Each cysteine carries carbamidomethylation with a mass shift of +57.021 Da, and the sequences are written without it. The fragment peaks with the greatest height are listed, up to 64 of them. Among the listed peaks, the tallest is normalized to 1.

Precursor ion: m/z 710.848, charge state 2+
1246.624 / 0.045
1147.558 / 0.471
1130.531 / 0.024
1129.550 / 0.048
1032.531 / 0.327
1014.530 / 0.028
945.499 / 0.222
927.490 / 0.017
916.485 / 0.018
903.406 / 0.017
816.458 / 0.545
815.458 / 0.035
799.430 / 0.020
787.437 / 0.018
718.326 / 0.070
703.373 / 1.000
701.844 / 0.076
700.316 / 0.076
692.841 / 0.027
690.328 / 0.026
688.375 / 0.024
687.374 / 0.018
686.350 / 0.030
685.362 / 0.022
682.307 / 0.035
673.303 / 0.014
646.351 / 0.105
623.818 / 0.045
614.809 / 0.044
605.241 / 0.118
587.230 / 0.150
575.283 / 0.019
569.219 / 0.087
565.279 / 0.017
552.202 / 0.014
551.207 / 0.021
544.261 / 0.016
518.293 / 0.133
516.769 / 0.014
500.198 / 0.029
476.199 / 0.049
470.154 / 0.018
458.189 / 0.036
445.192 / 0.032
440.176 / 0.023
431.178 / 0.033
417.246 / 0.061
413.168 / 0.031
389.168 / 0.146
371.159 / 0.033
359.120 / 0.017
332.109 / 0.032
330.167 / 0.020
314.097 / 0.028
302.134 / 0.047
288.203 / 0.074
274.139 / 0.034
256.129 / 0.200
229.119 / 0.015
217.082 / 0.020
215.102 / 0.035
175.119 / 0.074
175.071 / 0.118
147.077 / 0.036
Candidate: SSVDSEIGQTEIR
P(correct): 0.99
Modifications: none; Elemental formula: C57H97N17O25; Bonds covered: 11 of 12; Order not fixed by the main ion series: none
Peak annotations:
147.077: a2+
175.071: b2+
175.119: y1+
215.102: internal VD
217.082: internal SE
256.129: b3-H2O+
274.139: b3+
288.203: y2+
302.134: internal SVD
314.097: internal DSE-H2O
330.167: internal SEI
332.109: internal DSE
371.159: b4-H2O+
389.168: b4+
417.246: y3+
431.178: internal VDSE
445.192: internal DSEI
458.189: b5-H2O+
476.199: b5+
516.769: y9++
518.293: y4+
565.279: y10-H2O++
587.230: b6-H2O+
605.241: b6+
614.809: y11-H2O++
623.818: y11++
646.351: y5+
685.362: y6-H2O+
686.350: y6-NH3+
690.328: a7+
700.316: b7-H2O+
701.844: prec-H2O++
703.373: y6+
718.326: b7+
799.430: y7-NH3+
816.458: y7+
903.406: b9+
927.490: y8-H2O+
945.499: y8+
1014.530: y9-H2O+
1032.531: y9+
1129.550: y10-H2O+
1130.531: y10-NH3+
1147.558: y10+
1246.624: y11+

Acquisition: The sample: run type: standard. Fragmentation mode: HCD. No biological sample was used; the peptides were synthesised.